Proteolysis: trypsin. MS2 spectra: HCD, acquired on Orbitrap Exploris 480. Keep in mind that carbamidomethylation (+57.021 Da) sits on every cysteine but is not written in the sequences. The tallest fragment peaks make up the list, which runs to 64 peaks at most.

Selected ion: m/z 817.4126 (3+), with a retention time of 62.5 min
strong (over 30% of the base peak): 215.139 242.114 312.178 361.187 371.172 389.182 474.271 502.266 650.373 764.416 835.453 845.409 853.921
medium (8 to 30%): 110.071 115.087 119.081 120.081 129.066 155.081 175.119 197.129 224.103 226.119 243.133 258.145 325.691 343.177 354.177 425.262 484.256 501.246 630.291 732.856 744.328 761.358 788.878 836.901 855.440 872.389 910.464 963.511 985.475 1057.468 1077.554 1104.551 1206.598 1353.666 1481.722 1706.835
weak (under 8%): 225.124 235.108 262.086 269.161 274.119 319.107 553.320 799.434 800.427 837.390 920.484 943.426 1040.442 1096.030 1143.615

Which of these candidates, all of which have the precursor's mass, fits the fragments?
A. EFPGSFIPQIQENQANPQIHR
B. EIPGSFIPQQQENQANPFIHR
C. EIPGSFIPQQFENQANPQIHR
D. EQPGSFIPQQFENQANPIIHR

Chosen: C (EIPGSFIPQQFENQANPQIHR).

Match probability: 0.99
Assigned peaks: 110.07 = immonium H | 120.08 = immonium F | 155.08 = internal-PG | 175.12 = y1 | 215.14 = a2 | 224.10 = internal-PGS-H2O | 225.12 = b2-H2O | 226.12 = internal-PQ | 235.11 = internal-SF | 242.11 = internal-PGS | 243.13 = b2 | 312.18 = y2 | 325.69 = y5++ | 354.18 = internal-PQQ | 389.18 = internal-PGSF | 425.26 = y3 | 501.25 = internal-PQQF | 502.27 = internal-PGSFI | 553.32 = y4 | 630.29 = internal-PQQFE | 650.37 = y5 | 732.86 = y12-NH3++ | 744.33 = internal-PQQFEN | 764.42 = y6 | 835.45 = y7 | 845.41 = y14-NH3++ | 853.92 = y14++ | 910.46 = y15++ | 963.51 = y8 | 1077.55 = y9 | 1096.03 = y19-NH3++ | 1104.55 = y19++ | 1206.60 = y10 | 1353.67 = y11 | 1481.72 = y12 | 1706.84 = y14